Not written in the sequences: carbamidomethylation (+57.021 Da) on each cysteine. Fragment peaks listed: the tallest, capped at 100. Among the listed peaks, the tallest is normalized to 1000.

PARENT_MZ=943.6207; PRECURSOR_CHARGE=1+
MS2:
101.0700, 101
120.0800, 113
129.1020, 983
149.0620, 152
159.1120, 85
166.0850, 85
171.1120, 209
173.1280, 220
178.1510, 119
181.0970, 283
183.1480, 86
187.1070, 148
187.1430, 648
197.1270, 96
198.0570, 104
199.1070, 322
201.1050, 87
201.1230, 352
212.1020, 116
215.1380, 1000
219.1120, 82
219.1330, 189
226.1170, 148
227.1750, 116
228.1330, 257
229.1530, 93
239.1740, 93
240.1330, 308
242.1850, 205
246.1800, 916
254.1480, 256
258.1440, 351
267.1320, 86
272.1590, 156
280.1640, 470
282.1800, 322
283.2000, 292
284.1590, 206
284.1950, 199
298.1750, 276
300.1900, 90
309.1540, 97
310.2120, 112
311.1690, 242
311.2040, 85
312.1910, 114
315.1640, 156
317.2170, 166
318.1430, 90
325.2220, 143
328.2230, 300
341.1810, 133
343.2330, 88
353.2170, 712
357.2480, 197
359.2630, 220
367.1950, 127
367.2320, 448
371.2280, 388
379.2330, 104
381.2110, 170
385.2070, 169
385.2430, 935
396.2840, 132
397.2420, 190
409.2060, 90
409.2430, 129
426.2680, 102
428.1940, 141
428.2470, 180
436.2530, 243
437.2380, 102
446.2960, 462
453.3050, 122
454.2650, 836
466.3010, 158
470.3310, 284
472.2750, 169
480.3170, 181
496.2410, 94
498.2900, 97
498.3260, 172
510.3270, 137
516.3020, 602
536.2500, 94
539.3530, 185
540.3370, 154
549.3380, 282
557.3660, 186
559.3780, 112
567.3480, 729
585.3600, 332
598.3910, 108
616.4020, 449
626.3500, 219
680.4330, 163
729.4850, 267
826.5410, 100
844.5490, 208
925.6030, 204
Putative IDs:
#1 TLIGLSIKV - 0.99
Mods: none; Elemental formula: C44H82N10O12; Monoisotopic mass: 942.6114 Da; Mass error: +2.2 ppm; From protein: Cytosolic iron-sulfur assembly component 2B (CIAO2B, Q9Y3D0); Protein positions: 97-105; Measured neutral mass: 942.613 Da
Peak assignments:
a_2	187.1430
b_2	215.1380
internal GLS-H2O	240.1330
y_2	246.1800
internal GLS	258.1440
internal LIG	284.1950
b_3	328.2230
a_4	357.2480
y_3	359.2630
b_4-H2O	367.2320
internal IGLS	371.2280
b_4	385.2430
y_4	446.2960
a_5	470.3310
b_5-H2O	480.3170
b_5	498.3260
a_6	557.3660
y_5	559.3780
b_6-H2O	567.3480
b_6	585.3600
y_6-H2O	598.3910
y_6	616.4020
b_7-H2O	680.4330
y_7	729.4850
b_8	826.5410
precursor-H2O	925.6030

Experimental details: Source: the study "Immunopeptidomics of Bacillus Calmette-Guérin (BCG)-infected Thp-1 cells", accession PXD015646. Sample details: organism: Homo sapiens infected with Mycobacterium bovis BCG; strain: THP-1; material: macrophage-like cells (PMA-differentiated); treatment: infection with BCG-GFP; extract: HLA class I-bound peptides (W6/32 immunoprecipitation); fraction: pooled odd HPLC fractions. Prep note: protease digestion skipped. The measurements were made on Orbitrap Fusion Lumos.